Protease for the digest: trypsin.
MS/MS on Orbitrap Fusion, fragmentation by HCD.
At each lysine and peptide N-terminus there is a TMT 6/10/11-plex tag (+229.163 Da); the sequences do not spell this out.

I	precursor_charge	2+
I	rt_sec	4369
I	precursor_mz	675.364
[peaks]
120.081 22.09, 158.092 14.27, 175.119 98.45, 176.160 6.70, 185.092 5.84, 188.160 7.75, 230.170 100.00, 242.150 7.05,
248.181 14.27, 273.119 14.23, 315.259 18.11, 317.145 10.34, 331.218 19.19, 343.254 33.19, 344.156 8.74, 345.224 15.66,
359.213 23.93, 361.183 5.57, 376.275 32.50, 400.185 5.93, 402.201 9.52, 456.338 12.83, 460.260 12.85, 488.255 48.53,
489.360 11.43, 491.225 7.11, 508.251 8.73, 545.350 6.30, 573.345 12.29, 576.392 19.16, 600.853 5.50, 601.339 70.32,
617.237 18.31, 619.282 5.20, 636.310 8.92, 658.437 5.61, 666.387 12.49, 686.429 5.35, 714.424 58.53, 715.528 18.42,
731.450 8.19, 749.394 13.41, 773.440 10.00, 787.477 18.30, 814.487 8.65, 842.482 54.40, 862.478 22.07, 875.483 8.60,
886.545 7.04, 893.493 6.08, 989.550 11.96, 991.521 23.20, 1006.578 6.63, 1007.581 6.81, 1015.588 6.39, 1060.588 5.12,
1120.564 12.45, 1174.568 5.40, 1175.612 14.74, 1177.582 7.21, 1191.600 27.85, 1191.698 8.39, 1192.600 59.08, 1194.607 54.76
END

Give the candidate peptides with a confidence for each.
EELLQFADR
Conf.: very high

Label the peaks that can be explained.
175.119: y1, 361.183: y3, 508.251: y4, 636.310: y5, 749.394: y6, 862.478: y7, 991.521: y8, 359.213: b1, 488.255: b2, 601.339: b3, 714.424: b4, 842.482: b5, 989.550: b6, 1060.588: b7, 1175.612: b8, 158.092: y1-17, 273.119: y2-17, 344.156: y3-17, 491.225: y4-17, 619.282: y5-17, 331.218: a1, 460.260: a2, 573.345: a3, 686.429: a4, 814.487: a5, 242.150: int LQ, 120.081: imm F, 230.170: tag ion

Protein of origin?
LD27564p (Dmel\CG9986, Q9VAU6), residues 111 to 119.

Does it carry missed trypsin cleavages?
No site was missed.

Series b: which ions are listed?
b1, b2, b3, b4, b5, b6, b7 and b8.